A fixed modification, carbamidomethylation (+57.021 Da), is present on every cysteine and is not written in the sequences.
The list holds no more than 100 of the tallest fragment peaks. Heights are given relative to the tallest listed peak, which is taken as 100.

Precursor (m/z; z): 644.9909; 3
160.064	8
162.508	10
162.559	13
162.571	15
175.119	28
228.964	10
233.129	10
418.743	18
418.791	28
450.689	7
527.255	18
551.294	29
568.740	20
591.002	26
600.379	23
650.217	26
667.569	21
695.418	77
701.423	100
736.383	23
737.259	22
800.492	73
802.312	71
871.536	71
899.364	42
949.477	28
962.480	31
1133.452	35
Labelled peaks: 175.119 y1, 600.379 y5, 701.423 y6, 800.492 y7, 871.536 y8, 527.255 b5, 802.312 b7, 899.364 b8, 1133.452 b10
Interpretation: RPSAN[Deamidated]CDPYAVTQALIR (fairly high)
PTMs: deamidation on N5 | Observed mass: 1931.951 Da

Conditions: The sample material stems from Carassius carassius. The sample: material: brain; extract: phosphopeptides (TiO2 enrichment). Digestion enzyme: trypsin. The measurements were made on Q Exactive.